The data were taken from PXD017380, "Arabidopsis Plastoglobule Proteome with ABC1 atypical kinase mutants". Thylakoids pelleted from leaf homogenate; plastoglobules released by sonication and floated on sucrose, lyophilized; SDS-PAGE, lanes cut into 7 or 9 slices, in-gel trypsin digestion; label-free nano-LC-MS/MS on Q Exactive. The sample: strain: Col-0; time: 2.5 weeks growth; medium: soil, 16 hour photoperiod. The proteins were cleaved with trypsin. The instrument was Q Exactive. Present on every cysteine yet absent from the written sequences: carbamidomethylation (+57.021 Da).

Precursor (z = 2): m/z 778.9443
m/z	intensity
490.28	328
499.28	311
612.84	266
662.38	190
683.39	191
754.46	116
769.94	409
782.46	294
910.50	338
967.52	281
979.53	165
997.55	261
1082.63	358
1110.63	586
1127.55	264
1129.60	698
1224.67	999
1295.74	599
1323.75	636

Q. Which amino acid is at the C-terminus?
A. Residue: lysine (K).

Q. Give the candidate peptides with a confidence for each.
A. LQDRGIVQSINVSK (high, 99%)

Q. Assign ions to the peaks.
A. {"490.28": "b9-18(2+)", "499.28": "b9(2+)", "612.84": "b11(2+)", "662.38": "b12(2+)", "683.39": "b6", "754.46": "a7", "769.94": "p-18(2+)", "782.46": "b7", "910.50": "b8", "979.53": "b9-18", "997.55": "b9", "1082.63": "a10", "1110.63": "b10", "1224.67": "b11", "1323.75": "b12"}

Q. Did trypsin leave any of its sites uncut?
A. 1 missed, following R4.